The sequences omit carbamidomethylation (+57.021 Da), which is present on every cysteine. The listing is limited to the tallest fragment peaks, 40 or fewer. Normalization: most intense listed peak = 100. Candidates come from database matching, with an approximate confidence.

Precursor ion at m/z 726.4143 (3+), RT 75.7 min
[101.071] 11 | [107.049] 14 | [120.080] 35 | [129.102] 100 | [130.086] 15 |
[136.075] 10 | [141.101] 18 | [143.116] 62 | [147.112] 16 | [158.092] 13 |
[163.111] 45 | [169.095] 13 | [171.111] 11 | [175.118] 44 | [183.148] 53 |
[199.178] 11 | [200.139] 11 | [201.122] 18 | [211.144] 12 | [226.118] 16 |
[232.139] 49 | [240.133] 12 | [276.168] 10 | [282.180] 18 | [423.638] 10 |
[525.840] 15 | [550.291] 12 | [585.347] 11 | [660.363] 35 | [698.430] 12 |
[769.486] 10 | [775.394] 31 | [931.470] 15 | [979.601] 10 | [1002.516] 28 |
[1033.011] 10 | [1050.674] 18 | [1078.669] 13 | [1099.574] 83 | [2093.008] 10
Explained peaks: {"y1-NH3": 158.09, "y1": 175.12, "internal PAG": 226.12, "y2": 232.14, "internal PIA": 282.18, "y11^2": 550.29, "b5": 585.35, "y6": 660.36, "b6": 698.43, "y7": 775.39, "y9": 931.47, "b9": 979.60, "y10": 1002.52, "a10": 1050.67, "b10": 1078.67, "y11": 1099.57}
Putative IDs:
* (carb)-SRIGKLPIAVPAGVDVTIDGR 0.40
* SRIGK(carb)LPIAVPAGVDVTIDGR 0.30
These differ only in where the modification sits.
Observed mass: 2176.221 Da

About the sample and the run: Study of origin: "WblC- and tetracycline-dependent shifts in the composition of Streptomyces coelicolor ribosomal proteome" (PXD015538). Sample: Streptomyces coelicolor A3(2). Conditions of this sample: strain: A3(2); material: 70S ribosome fraction; genotype: wild type; treatment: untreated. Peptides were produced with trypsin as the protease. Peptides were fragmented with HCD and the spectra were recorded on Q Exactive.